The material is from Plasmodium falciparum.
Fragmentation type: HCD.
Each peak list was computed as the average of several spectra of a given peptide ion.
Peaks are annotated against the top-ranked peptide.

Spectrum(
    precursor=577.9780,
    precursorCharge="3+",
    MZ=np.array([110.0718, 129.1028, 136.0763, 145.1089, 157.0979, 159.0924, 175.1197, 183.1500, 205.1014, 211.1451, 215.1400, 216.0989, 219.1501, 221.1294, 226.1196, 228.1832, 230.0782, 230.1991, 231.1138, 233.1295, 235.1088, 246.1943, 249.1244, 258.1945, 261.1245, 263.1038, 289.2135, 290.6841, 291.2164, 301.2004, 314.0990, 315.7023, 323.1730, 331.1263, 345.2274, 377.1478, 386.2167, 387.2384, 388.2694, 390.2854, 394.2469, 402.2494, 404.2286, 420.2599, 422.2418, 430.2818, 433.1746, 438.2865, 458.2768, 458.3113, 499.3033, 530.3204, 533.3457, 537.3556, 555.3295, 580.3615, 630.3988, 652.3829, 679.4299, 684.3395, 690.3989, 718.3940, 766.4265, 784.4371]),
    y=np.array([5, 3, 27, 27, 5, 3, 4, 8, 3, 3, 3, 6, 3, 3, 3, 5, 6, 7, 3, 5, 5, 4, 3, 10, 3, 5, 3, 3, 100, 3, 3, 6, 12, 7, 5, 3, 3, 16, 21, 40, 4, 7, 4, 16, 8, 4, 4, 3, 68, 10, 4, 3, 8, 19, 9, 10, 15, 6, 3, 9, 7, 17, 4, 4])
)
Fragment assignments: 291.2164 y1 +K(itraq4) | 390.2854 y2 +V | 537.3556 y3 +F | 652.3829 y4 +D | 766.4265 y5 +N | 258.1945 b1 +(itraq4)-I | 387.2384 b2 +E | 458.2768 b3 +A | 555.3295 b4 +P | 718.3940 b5 +Y | 230.1991 a1 | 430.2818 a3 | 690.3989 a5 | 216.0989 int(TN) | 221.1294 int(FT-CO) | 230.0782 int(ND) | 231.1138 int(FT-H2O) | 233.1295 int(PY-CO) | 235.1088 int(DF-CO) | 249.1244 int(FT) | 261.1245 int(PY) | 263.1038 int(DF) | 331.1263 int(TND) | 377.1478 int(NDF) | 136.0763 immonium Y | 145.1089 intact tag
Top hit: (itraq4)-IEAPYFTNDFVK(itraq4)
Confidence: very strong
Elemental formula: C77[13C]6H122N16[15N]2O22
Calculated monoisotopic mass: 1730.9123 Da
Residues the ladder does not order: F6-T7